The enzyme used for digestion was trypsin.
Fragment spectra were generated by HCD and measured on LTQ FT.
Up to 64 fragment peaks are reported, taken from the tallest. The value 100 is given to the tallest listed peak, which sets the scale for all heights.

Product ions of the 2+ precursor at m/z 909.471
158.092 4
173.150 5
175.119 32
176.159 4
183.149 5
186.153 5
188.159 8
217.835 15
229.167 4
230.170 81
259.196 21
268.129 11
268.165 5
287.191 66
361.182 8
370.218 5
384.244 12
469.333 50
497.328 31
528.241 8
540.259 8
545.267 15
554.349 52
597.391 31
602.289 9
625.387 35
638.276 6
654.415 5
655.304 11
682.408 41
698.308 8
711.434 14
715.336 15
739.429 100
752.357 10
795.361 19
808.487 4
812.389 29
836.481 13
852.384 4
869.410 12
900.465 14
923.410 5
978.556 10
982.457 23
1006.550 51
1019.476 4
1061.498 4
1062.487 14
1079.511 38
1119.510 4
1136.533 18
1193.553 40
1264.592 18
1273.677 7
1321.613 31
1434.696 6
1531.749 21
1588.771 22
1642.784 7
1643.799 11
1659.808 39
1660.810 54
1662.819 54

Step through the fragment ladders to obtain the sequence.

Neutral mass 1816.927 Da (precursor m/z 909.471, 2+).

Stepping through the y ions from the C-terminus, beginning from water plus a proton (19.018):
y1 175.119: +156.101 = R
y? 361.182: +186.063 = a mass that would fit W, or A + D, or E + G
y? 545.267: +184.085 = a mass that would fit P + S
y? 602.289: +57.022 = G
y? 715.336: +113.047 = P(+15.99)
y? 812.389: +97.053 = P
y? 869.410: +57.021 = G
y? 982.457: +113.047 = P(+15.99)
y? 1079.511: +97.054 = P
y? 1136.533: +57.022 = G
y? 1193.553: +57.020 = G
y? 1264.592: +71.039 = A
y? 1321.613: +57.021 = G
y? 1434.696: +113.083 = L/I
y? 1531.749: +97.053 = P
Mass difference, last y ion to MH+: 286.19 = G with the terminal +229.16

b-ion ladder, read starting at the N-terminus, from a single proton (1.007):
b1 287.191: +286.184 = G with the terminal +229.16
b2 384.244: +97.053 = P
b3 497.328: +113.084 = L/I
b4 554.349: +57.021 = G
b5 625.387: +71.038 = A
b6 682.408: +57.021 = G
b7 739.429: +57.021 = G
b8 836.481: +97.052 = P
b? 1006.550: +170.069 = a gap that this step does not resolve
b? 1273.677: +267.127 = a gap that this step does not resolve

Combined: [+229.1629]-GPLGAGGPP[+15.9949]GPP[+15.9949]G[184.085 Da][186.063 Da]R. These steps give only the mass of each gap. L stands for leucine or isoleucine, which have the same mass.

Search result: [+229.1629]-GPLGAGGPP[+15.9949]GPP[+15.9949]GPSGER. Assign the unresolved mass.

PS accounts for the 184.085 gap (calc. 184.085).
GE accounts for the 186.063 gap (calc. 186.064).
Its calculated mass is 1816.927 Da, and the precursor gives 1816.927.

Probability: 0.90
Matched peaks: y1-NH3 at 158.092; y1 at 175.119; cleaved tag at 230.170; a1 at 259.196; internal GPP[+15.9949] at 268.129; internal PLG at 268.165; b1 at 287.191; y3 at 361.182; b2 at 384.244; a3 at 469.333; b3 at 497.328; y5-NH3 at 528.241; y11^2+ at 540.259; y5 at 545.267; b4 at 554.349; a5 at 597.391; y6 at 602.289; b5 at 625.387; a6 at 654.415; b6 at 682.408; y7-NH3 at 698.308; a7 at 711.434; y7 at 715.336; b7 at 739.429; y8-NH3 at 795.361; a8 at 808.487; y8 at 812.389; b8 at 836.481; y9-NH3 at 852.384; y9 at 869.410; parent-H2O^2+ at 900.465; a10 at 978.556; y10 at 982.457; b10 at 1006.550; y11-H2O at 1061.498; y11-NH3 at 1062.487; y11 at 1079.511; y12-NH3 at 1119.510; y12 at 1136.533; y13 at 1193.553; y14 at 1264.592; b13 at 1273.677; y15 at 1321.613; y16 at 1434.696; y17 at 1531.749